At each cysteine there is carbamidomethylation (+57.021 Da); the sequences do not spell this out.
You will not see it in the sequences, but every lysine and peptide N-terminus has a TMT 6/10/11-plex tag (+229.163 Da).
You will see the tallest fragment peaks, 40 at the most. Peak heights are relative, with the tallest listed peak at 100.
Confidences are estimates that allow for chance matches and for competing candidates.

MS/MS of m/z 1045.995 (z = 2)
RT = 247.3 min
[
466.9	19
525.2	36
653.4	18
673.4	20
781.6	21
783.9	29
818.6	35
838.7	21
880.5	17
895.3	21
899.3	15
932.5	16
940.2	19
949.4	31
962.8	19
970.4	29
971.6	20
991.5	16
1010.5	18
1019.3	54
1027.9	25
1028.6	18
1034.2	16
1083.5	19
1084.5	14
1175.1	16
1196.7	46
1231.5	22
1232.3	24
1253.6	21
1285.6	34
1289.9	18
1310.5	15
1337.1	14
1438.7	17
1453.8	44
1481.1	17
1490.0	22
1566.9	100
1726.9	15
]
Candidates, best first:
  FYIQGGDWGSLICTNM, probability 99%
Chemical formula: C91[13C]4H140N21[15N]O27S2; Share of listed intensity explained: 40%; Bond coverage: 7 of 15; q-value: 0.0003; From protein: Epoxide hydrolase 1 (Ephx1, P07687); Species: Rattus norvegicus; Peptide ends: one end was not made by the enzyme; Stretches of unproven order: F1-I3, G5-D7, G9-L11, T14-M16
Matched peaks:
[
466.9	19 <n/a>
525.2	36 <y4>
653.4	18 <b3>
673.4	20 <n/a>
781.6	21 <b4>
783.9	29 <n/a>
818.6	35 <n/a>
838.7	21 <b5 or y7>
880.5	17 <n/a>
895.3	21 <y8>
899.3	15 <n/a>
932.5	16 <n/a>
940.2	19 <n/a>
949.4	31 <n/a>
962.8	19 <n/a>
970.4	29 <n/a>
971.6	20 <n/a>
991.5	16 <n/a>
1010.5	18 <b7>
1019.3	54 <n/a>
1027.9	25 <n/a>
1028.6	18 <n/a>
1034.2	16 <n/a>
1083.5	19 <n/a>
1084.5	14 <n/a>
1175.1	16 <n/a>
1196.7	46 <y10 or b8>
1231.5	22 <n/a>
1232.3	24 <n/a>
1253.6	21 <y11 or b9>
1285.6	34 <n/a>
1289.9	18 <n/a>
1310.5	15 <y12>
1337.1	14 <n/a>
1438.7	17 <y13>
1453.8	44 <b11>
1481.1	17 <n/a>
1490.0	22 <n/a>
1566.9	100 <b12>
1726.9	15 <b13>
]

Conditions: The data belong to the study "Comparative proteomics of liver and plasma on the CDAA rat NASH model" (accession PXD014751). This one is from Rattus norvegicus. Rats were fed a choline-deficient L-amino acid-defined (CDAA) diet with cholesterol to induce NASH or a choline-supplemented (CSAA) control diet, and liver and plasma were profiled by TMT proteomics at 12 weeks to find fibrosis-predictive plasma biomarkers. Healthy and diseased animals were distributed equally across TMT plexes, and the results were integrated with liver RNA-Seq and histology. The peptides come from proteins digested with trypsin. MS2 spectra: CID, acquired on Orbitrap Fusion Lumos. The fragment scans are low resolution (about ±0.5 m/z).